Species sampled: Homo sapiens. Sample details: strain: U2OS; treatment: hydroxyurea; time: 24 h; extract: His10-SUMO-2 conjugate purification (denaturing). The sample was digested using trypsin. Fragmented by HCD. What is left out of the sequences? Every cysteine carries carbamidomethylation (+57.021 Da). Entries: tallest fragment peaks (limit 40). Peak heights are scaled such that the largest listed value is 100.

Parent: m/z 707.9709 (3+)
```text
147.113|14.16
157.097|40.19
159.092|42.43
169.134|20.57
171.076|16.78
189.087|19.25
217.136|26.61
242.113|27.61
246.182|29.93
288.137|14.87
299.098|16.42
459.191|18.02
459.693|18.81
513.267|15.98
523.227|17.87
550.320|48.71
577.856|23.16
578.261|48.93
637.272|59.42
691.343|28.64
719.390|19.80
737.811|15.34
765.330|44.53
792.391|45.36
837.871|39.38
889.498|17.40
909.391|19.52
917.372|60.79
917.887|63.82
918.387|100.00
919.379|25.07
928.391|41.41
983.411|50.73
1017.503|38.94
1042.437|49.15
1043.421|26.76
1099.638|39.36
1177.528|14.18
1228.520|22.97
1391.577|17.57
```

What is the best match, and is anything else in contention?
(carb)-LMCSLCHCPGATIGCDVK [confident]

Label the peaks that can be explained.
147.113 → y1
157.097 → b1
246.182 → y2
288.137 → b2
578.261 → y5
691.343 → y6
737.811 → y13++
792.391 → y7
837.871 → y15++
917.887 → y16++
918.387 → y16++ iso1
983.411 → y17++
1017.503 → y10
1177.528 → y11

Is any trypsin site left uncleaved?
Zero missed sites.

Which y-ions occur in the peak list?
y1, y2, y5, y6, y7, y10, y11, y13, y15, y16 and y17.